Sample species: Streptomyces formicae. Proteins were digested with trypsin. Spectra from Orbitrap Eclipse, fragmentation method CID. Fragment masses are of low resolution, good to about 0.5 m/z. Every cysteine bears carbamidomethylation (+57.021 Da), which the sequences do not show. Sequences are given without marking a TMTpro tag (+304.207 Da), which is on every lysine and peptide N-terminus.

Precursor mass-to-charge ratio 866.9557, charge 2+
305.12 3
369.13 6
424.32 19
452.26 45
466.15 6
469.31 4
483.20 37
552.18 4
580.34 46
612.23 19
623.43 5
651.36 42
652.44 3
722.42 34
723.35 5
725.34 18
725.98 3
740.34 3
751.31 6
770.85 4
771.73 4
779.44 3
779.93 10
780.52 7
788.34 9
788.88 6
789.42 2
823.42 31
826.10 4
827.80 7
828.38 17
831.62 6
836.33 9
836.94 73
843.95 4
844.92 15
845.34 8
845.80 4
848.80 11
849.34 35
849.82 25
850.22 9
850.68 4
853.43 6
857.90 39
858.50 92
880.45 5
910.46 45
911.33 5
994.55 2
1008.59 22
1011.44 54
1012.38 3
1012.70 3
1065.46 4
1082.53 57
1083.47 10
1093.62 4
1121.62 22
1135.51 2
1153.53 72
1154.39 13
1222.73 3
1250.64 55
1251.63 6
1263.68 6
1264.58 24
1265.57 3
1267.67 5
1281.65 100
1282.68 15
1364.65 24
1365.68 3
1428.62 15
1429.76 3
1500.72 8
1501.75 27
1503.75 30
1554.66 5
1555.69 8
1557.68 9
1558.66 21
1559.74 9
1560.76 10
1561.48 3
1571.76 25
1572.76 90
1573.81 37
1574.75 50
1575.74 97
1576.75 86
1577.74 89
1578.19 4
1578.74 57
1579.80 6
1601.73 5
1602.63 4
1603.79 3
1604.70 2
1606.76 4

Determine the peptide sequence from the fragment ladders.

With a charge of 2+, the precursor at m/z 866.9557 amounts to 1731.897 Da as a neutral molecule.

The y series is read from the C-terminus and starts from water plus a proton (19.018):
y? 369.13: +350.11 = a gap (residues unknown)
y? 483.20: +114.07 = N
y? 612.23: +129.03 = E
y? 725.34: +113.11 = L/I
y? 853.43: +128.09 = Q
y? 910.46: +57.03 = G
y? 1011.44: +100.98 = T
y? 1082.53: +71.09 = A
y? 1153.53: +71.00 = A
y? 1281.65: +128.12 = Q
Step from the final y ion to the whole peptide (MH+): 451.25 = F with the terminal +304.21

Reading the b ions from the N-terminus, with a proton (1.007) as the start:
b1 452.26: +451.25 = F with the terminal +304.21
b2 580.34: +128.08 = Q
b3 651.36: +71.02 = A
b4 722.42: +71.06 = A
b5 823.42: +101.00 = T
b6 880.45: +57.03 = G
b7 1008.59: +128.14 = Q
b8 1121.62: +113.03 = L/I
b9 1250.64: +129.02 = E
b10 1364.65: +114.01 = N
b11 1501.75: +137.10 = H
b12 1558.66: +56.91 = G
Gap between the last b ion and the whole peptide (MH+, less water): 156.23 = R

Result: FQAATGQLENHGR, 1731.898 Da (calculated). The steps do not tell L from I, so the letters chosen there are not shown by the ladders.

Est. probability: 99%
Annotation:
| m/z | ion |
|---|---|
| 369.13 | y3 |
| 424.32 | a1 |
| 452.26 | b1 |
| 466.15 | y4-NH3 |
| 483.20 | y4 |
| 580.34 | b2 |
| 612.23 | y5 |
| 623.43 | a3 |
| 651.36 | b3 |
| 652.44 | b3 M+1 |
| 722.42 | b4 |
| 723.35 | b4 M+1 |
| 725.34 | y6 |
| 779.93 | b12(2+) |
| 823.42 | b5 |
| 836.33 | y7-NH3 |
| 853.43 | y7 |
| 857.90 | p-H2O(2+) |
| 880.45 | b6 |
| 910.46 | y8 |
| 911.33 | y8 M+1 |
| 994.55 | y9-NH3 |
| 1008.59 | b7 |
| 1011.44 | y9 |
| 1012.38 | y9 M+1 |
| 1065.46 | y10-NH3 |
| 1082.53 | y10 |
| 1083.47 | y10 M+1 |
| 1093.62 | a8 |
| 1121.62 | b8 |
| 1135.51 | y11-H2O |
| 1153.53 | y11 |
| 1154.39 | y11 M+1 |
| 1222.73 | a9 |
| 1250.64 | b9 |
| 1251.63 | b9 M+1 |
| 1263.68 | y12-H2O |
| 1264.58 | y12-NH3 |
| 1265.57 | y12-NH3 M+1 |
| 1281.65 | y12 |
| 1282.68 | y12 M+1 |
| 1364.65 | b10 |
| 1365.68 | b10 M+1 |
| 1501.75 | b11 |
| 1558.66 | b12 |
| 1559.74 | b12 M+1 |